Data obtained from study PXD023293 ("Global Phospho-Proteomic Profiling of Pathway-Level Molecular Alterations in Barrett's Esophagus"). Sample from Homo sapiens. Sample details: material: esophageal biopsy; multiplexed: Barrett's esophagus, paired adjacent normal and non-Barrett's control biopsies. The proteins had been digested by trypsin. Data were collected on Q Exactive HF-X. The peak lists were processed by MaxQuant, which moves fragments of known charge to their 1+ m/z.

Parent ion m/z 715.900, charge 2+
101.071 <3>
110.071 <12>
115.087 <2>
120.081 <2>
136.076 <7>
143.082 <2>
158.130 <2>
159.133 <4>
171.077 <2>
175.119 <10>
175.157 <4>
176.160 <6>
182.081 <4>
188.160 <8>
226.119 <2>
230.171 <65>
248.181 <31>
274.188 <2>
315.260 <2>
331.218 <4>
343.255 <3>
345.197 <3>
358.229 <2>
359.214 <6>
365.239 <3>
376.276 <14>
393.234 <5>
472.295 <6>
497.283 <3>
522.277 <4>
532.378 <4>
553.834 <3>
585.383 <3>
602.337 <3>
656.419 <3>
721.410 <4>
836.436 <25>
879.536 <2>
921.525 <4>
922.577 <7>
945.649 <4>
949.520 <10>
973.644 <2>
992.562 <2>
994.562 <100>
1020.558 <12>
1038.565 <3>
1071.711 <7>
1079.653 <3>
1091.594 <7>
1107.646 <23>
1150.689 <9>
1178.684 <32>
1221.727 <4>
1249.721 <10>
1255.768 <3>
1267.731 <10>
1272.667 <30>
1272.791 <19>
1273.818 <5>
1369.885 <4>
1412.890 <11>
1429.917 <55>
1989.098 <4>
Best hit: [+229.1629]-YEK[+229.1629]DIAAY
Probability correct: 99%
Modified residues: a TMT 6/10/11-plex tag on the N-terminus and a TMT 6/10/11-plex tag on K3
Chemical formula: C61[13C]8H105N11[15N]2O19
Monoisotopic mass: 1429.7859 Da
Intensity explained: 44%
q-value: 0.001
Measured neutral mass: 1429.785 Da
Order not fixed by the main ion series: none
Annotated peaks: 136.08 [imm(Y)] | 182.08 [y1] | 230.17 [whole tag] | 365.24 [a1] | 393.23 [b1] | 522.28 [b2] | 602.34 [int EK[+229.1629]D] | 879.54 [b3] | 994.56 [b4] | 1020.56 [y7-H2O] | 1038.57 [y7] | 1079.65 [a5] | 1107.65 [b5] | 1150.69 [a6] | 1178.68 [b6] | 1221.73 [a7] | 1249.72 [b7]